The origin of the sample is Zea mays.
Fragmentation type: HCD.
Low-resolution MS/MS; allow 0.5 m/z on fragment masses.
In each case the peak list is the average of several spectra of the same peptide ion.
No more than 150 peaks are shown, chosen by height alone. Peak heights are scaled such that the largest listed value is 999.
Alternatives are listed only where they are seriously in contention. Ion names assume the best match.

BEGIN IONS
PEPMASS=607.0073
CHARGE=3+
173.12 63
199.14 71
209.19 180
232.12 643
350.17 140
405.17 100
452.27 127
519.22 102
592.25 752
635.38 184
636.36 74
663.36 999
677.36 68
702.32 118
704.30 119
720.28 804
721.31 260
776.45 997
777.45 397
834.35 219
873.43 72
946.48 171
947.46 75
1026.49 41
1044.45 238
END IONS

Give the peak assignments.
y2 = 232.12; y6 = 592.25; y7 = 720.28; y9 = 946.48; b3 = 350.17; b6 = 663.36; b7 = 776.45; b8 = 873.43; y7-H2O = 702.32; y10-NH3 = 1026.49; a2 = 209.19; y12++ or a6 = 635.38; y7 isotope = 721.31; b7 isotope = 777.45; y9 isotope = 947.46

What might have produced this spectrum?
HVIEALLPLLQASSDGR - very high

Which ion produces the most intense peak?
You are looking at b6 at m/z 663.36, which corresponds to the first 6 residues (HVIEAL), charge 1+.

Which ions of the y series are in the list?
y2, y6, y7 and y9.